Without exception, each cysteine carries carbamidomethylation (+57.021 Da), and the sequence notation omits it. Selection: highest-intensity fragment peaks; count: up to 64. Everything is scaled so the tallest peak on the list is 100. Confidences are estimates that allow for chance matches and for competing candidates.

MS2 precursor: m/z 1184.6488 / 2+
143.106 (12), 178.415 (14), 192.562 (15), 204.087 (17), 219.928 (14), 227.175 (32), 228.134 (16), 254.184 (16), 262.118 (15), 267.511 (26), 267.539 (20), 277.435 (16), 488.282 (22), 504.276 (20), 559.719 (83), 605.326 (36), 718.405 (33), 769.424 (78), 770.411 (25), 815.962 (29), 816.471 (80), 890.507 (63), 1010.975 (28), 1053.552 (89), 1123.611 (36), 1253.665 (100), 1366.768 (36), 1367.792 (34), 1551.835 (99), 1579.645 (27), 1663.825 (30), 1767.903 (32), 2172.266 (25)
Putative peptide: IILGGFSQGGALSLYTALTTQQK isolated at M+1
How sure: more likely than not
Not ruled out: IILGGFSQ(+0.98)GGALSLYTALTTQQK - less likely
Interpreted peaks (best match):
mz,ion
504.28,y4
605.33,y5
718.41,y6
890.51,y8
1053.55,y9
1253.67,y11
1366.77,y12
1551.84,y15
227.18,b2
816.47,b8
228.13,internal LGG
262.12,internal GGF

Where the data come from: Origin (species): Homo sapiens. The sample: strain: NB4; material: cells; medium: RPMI-1640; method: label-free nanoLC-MS/MS, Q Exactive, Top10 HCD. The protease here was trypsin. Spectra were acquired by HCD fragmentation.